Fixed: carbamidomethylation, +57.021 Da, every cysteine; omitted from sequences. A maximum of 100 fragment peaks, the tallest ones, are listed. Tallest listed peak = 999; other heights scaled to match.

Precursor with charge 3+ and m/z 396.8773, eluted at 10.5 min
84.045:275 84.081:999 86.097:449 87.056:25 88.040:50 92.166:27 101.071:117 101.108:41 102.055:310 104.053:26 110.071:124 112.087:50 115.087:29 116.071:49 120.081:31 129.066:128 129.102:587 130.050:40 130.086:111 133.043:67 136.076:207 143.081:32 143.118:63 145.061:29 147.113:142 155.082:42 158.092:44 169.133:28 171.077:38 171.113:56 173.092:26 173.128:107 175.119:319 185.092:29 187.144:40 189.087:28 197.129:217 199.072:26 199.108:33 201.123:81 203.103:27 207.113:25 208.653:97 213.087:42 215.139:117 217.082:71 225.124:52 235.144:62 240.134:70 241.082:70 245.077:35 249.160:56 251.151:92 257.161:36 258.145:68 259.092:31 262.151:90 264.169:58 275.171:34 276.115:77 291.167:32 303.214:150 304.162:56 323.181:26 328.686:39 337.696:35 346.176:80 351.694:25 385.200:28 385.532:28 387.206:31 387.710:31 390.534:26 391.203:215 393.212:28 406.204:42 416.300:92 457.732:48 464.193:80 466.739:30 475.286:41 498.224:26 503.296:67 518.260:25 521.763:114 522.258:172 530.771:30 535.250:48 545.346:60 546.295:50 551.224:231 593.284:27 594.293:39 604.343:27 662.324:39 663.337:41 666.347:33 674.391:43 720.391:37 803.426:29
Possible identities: {"KQEEEEIKR": "99%"}
Mods: none
Backbone bonds with an ion: 8 of 8
Residues whose order the peaks leave open: none
Fragment matches: 84.081 imm K-NH3, 86.097 imm L/I, 175.119 y1, 102.055 imm E, 84.045 imm E-H2O, 391.203 precursor-NH3^3+, 522.258 y8-NH3^2+, 303.214 y2, 101.071 imm Q, 521.763 y8-H2O^2+, 208.653 y3^2+, 416.300 y3, 240.134 b2-NH3, 545.346 y4, 264.169 y4-H2O^2+, 112.087 imm R-NH3, 457.732 y7-H2O^2+, 158.092 y1-NH3, 674.391 y5, 101.108 a1, 328.686 y5-H2O^2+, 257.161 b2, 337.696 y5^2+, 120.081 b2-H2O^2+, 530.771 y8^2+, 466.739 y7^2+, 803.426 y6, 185.092 b3-NH3^2+, 393.212 y6-H2O^2+, 498.224 b4-NH3

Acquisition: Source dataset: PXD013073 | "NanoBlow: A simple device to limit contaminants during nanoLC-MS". The sample material stems from Mus musculus. Sample details: material: brain tryptic digest; dose: 100 ng peptide injected. The protein sample was treated with trypsin for digestion. Setup: Q Exactive, HCD.